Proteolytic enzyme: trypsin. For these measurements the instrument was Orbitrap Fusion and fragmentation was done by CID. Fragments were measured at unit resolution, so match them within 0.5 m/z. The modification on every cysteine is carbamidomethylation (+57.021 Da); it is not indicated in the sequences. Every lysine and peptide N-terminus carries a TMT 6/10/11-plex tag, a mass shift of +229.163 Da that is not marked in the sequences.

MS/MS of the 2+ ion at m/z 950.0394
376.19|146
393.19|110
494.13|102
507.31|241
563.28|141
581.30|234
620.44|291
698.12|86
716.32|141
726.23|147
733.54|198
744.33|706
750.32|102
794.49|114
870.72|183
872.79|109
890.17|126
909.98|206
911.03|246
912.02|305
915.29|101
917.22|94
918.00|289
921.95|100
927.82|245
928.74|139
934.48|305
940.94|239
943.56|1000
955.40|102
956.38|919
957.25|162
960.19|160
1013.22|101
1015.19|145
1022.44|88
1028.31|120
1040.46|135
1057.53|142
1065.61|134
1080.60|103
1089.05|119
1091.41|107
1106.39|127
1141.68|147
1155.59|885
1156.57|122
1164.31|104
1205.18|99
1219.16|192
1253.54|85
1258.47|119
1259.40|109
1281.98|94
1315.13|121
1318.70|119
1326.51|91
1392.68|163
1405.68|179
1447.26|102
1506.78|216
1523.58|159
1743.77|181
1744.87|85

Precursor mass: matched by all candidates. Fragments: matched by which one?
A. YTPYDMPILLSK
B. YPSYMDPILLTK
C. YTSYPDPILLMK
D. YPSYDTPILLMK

C fits best. Number of matched b and y ions: 6 for A, 5 for B, 16 for C and 10 for D.

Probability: 99%
Matched peaks: 376.19 y1, 393.19 b1, 494.13 b2, 507.31 y2, 563.28 b3-H2O, 581.30 b3, 620.44 y3, 716.32 a4, 726.23 b4-H2O, 733.54 y4, 744.33 b4, 940.94 precursor-H2O^2, 943.56 y6, 956.38 b6, 957.25 b6+i, 1155.59 y8, 1156.57 y8+i, 1318.70 y9, 1392.68 b10, 1405.68 y10, 1506.78 y11